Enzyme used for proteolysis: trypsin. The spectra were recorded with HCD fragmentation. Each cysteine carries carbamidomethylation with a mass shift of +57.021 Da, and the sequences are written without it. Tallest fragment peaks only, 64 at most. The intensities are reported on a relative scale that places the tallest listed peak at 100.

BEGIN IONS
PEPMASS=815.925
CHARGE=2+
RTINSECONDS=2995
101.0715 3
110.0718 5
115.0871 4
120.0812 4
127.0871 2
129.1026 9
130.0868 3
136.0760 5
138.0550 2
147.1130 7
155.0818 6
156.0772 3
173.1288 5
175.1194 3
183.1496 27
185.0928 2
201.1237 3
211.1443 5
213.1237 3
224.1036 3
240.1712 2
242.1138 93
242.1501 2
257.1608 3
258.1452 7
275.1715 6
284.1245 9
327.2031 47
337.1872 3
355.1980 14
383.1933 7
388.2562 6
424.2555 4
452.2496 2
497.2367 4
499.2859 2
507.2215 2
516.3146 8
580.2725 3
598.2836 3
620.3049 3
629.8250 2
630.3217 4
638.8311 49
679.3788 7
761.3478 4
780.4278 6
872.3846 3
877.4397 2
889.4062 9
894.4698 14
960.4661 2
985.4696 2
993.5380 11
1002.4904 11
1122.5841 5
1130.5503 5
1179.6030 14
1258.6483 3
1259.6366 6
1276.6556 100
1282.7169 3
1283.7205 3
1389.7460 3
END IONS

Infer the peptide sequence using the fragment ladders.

The neutral mass is 1629.835 Da for the 2+ precursor at m/z 815.925.

Beginning at water plus a proton (19.018), read the y ions from the C-terminus:
y1 147.1130: +128.0952 = K
y2 275.1715: +128.0585 = Q
y3 388.2562: +113.0847 = L/I
y4 516.3146: +128.0584 = Q
y5 679.3788: +163.0642 = Y
y6 780.4278: +101.0490 = T
y7 894.4698: +114.0420 = N
y8 993.5380: +99.0682 = V
y9 1122.5841: +129.0461 = E
y10 1179.6030: +57.0189 = G
y11 1276.6556: +97.0526 = P
y12 1389.7460: +113.0904 = L/I
Delta (MH+ - last y): 241.10 = an unresolved gap

b ions: N-terminus first, starting mass one proton (1.007):
b? 242.1138: +241.1065 = an unresolved gap
b? 355.1980: +113.0842 = L/I
b? 452.2496: +97.0516 = P

Sequence with mass gaps: [241.1065 Da]LPGEVNTYQLQK. Read L as L or I.

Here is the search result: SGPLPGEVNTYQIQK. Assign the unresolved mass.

SGP accounts for the 241.1065 gap (calc. 241.106).
The whole peptide comes to 1629.836 Da, against 1629.835 measured.

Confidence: 0.99
Fragment annotation:
  147.1130 y1
  275.1715 y2
  388.2562 y3
  516.3146 y4
  679.3788 y5
  780.4278 y6
  894.4698 y7
  993.5380 y8
  1122.5841 y9
  1179.6030 y10
  1276.6556 y11
  638.8311 y11^2+
  1389.7460 y12
  242.1138 b3
  355.1980 b4
  452.2496 b5
  129.1026 y1-H2O
  130.0868 y1-NH3
  257.1608 y2-H2O
  258.1452 y2-NH3
  499.2859 y4-NH3
  877.4397 y7-NH3
  1258.6483 y11-H2O
  1259.6366 y11-NH3
  629.8250 y11-H2O^2+
  630.3217 y11-NH3^2+
  224.1036 b3-H2O
  337.1872 b4-H2O
  620.3049 b7-H2O
  327.2031 a4
  424.2555 a5
  127.0871 int. GP-CO
  155.0818 int. GP
  183.1496 int. PL-CO
  211.1443 int. PL
  242.1501 int. QI
  284.1245 int. PGE
  383.1933 int. PGEV
  497.2367 int. PGEVN
  507.2215 int. NTYQ
  598.2836 int. PGEVNT
  101.0715 immonium Q
  136.0760 immonium Y